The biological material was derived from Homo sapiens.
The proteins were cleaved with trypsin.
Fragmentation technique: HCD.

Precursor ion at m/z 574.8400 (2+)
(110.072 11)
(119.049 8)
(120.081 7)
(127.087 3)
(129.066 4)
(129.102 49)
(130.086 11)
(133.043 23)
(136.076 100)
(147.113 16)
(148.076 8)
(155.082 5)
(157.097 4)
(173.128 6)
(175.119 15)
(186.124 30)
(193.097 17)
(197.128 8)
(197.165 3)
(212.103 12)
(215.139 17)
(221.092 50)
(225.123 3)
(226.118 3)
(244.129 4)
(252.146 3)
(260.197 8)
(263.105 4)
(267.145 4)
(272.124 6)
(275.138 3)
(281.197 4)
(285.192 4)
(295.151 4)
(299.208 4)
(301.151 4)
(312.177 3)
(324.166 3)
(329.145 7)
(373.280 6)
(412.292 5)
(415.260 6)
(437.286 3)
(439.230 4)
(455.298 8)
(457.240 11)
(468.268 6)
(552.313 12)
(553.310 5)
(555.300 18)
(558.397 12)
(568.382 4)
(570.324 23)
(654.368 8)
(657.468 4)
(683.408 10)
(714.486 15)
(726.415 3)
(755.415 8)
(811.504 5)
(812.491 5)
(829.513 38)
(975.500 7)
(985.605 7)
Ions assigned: 147.113: y1 | 260.197: y2 | 373.280: y3 | 558.397: y5 | 657.468: y6 | 714.486: y7 | 829.513: y8 | 415.260: y8 2+ | 985.605: y10 | 221.092: b2 | 129.102: y1-H2O | 130.086: y1-NH3 | 812.491: y8-NH3 | 193.097: a2 | 157.097: int GV | 186.124: int GK | 272.124: int GVN[Deamidated] | 285.192: int VGK | 299.208: int GKI | 329.145: int GVN[Deamidated]G | 412.292: int GKIL | 136.076: imm(Y)
Suggested sequence: YGVN[Deamidated]GVGKILK
Probability correct: 99%
Theoretical neutral mass: 1147.6601 Da
Error: +4.6 ppm
Observed mass: 1147.665 Da
Stretches of unproven order: G7-K8